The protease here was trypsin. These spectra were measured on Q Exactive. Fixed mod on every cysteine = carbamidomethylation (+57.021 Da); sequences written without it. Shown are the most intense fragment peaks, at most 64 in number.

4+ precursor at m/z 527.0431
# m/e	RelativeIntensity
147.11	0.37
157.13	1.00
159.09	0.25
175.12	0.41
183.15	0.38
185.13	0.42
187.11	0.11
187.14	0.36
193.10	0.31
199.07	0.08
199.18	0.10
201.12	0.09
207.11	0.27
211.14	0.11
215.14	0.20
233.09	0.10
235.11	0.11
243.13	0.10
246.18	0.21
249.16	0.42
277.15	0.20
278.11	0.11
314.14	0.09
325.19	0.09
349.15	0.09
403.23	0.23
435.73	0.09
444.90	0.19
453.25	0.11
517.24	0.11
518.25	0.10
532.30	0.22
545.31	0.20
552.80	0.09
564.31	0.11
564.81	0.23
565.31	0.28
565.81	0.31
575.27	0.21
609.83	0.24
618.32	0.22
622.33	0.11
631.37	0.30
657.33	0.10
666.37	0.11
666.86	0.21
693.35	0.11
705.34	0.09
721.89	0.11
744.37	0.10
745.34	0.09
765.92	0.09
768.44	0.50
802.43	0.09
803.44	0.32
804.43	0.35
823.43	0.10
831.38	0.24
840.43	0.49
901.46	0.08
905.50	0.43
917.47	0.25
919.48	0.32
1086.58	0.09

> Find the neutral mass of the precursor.
The neutral mass is 2104.143 Da, from (m/z − 1.00728) × 4.

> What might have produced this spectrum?
ALLYNAQLEAIHHVTGQVK
Estimated confidence: 99%

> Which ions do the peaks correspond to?
y1 = 147.11; y2 = 246.18; y5 = 532.30; y6 = 631.37; y7 = 768.44; y8 = 905.50; y8++ = 453.25; y10++ = 545.31; y11++ = 609.83; y12++ = 666.37; y14++ = 765.92; b2 = 185.13; y13-NH3++ = 721.89; a2 = 157.13; int(NAQ) = 314.14; int(YNA) = 349.15

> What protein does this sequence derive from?
Peroxisomal ATPase PEX1 (MEDL_33243, A0A8S3SNT2), residues 1106 to 1124; the same sequence is also encoded elsewhere (other genes: 1).

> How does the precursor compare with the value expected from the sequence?
The error is +0.2 ppm, given a calculated m/z of 527.0430.

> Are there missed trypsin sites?
It has none.

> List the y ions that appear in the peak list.
y1, y2, y5, y6, y7, y8, y10, y11, y12 and y14.